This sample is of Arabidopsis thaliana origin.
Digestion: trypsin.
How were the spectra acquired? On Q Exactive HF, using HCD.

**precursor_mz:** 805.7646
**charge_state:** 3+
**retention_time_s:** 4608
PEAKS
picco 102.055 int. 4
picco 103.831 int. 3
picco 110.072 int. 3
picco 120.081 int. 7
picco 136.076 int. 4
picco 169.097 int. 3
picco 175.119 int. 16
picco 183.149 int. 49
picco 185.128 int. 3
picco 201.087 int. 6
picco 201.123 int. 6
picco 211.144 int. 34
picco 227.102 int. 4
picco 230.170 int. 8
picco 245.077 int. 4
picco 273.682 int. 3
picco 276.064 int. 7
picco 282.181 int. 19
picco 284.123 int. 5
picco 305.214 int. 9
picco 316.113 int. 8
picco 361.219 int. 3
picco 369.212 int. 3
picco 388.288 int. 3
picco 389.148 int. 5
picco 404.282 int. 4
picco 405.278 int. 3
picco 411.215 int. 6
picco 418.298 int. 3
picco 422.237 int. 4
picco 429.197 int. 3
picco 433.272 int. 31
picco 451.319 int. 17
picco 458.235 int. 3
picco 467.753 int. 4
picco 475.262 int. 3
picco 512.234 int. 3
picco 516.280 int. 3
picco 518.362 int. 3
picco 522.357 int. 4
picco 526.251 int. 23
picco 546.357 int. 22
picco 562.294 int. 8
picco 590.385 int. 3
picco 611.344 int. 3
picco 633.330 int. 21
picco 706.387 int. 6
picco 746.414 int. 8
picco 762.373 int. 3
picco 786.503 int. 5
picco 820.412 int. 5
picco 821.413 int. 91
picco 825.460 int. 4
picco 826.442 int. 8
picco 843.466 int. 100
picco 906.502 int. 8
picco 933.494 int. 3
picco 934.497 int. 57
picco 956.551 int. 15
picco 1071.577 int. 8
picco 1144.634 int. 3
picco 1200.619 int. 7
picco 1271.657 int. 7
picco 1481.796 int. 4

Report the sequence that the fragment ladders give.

Given a precursor m/z of 805.7646 and a charge of 3+, the neutral mass equals 2414.272 Da.

The y series goes from the C-terminus, and its starting value is water plus a proton (19.018):
y1 175.119: +156.101 = R
y3 361.219: +186.100 = a gap, perhaps S + V
y4 475.262: +114.043 = N
y5 562.294: +87.032 = S
y6 633.330: +71.036 = A
y7 746.414: +113.084 = L/I
y8 843.466: +97.052 = P
y9 956.551: +113.085 = L/I
y10 1071.577: +115.026 = D
y11 1200.619: +129.042 = E
y12 1271.657: +71.038 = A
y14 1481.796: +210.139 = a gap, perhaps L/I + P
Beyond the last y ion, up to the whole peptide (MH+): 933.48 = an unresolved gap

Beginning at a proton (1.007), read the b ions from the N-terminus:
b1 433.272: +432.265 = Q with the terminal +304.21
b2 546.357: +113.085 = L/I
b3 706.387: +160.030 = C(+57.02)
b4 821.413: +115.026 = D
b5 934.497: +113.084 = L/I
b7 1144.634: +210.137 = a gap, perhaps L/I + P

These singly charged ions give only part of the sequence: (+304.21)-QLC(+57.02)DL(210.137 Da)AEDLPLASN(186.100 Da)R. Each L may be isoleucine.

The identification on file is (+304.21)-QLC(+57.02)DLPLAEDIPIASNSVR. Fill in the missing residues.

- PL: calculated 210.137, observed 210.137
- SV: calculated 186.100, observed 186.100
Calculated mass 2414.280 Da; observed 2414.272 Da.

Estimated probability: 99%
Annotated peaks:
- y1, 175.119
- y3, 361.219
- y4, 475.262
- y5, 562.294
- y6, 633.330
- y7, 746.414
- y8, 843.466
- y8++, 422.237
- y9, 956.551
- y10, 1071.577
- y11, 1200.619
- y12, 1271.657
- y14, 1481.796
- b1, 433.272
- b2, 546.357
- b3, 706.387
- b4, 821.413
- b5, 934.497
- b7, 1144.634
- y4-NH3, 458.235
- y8-H2O, 825.460
- y8-NH3, 826.442
- a1, 405.278
- a2, 518.362
- a5, 906.502
- LP-CO internal, 183.149
- LA internal, 185.128
- AE internal, 201.087
- LP internal, 211.144
- ED internal, 245.077
- C(+57.02)D internal, 276.064
- PLA internal, 282.181
- AED internal, 316.113
- PIAS internal, 369.212
- LC(+57.02)D internal, 389.148
- LAED internal, 429.197
- PLAED internal, 526.251
- imm. E, 102.055
- tag ion, 305.214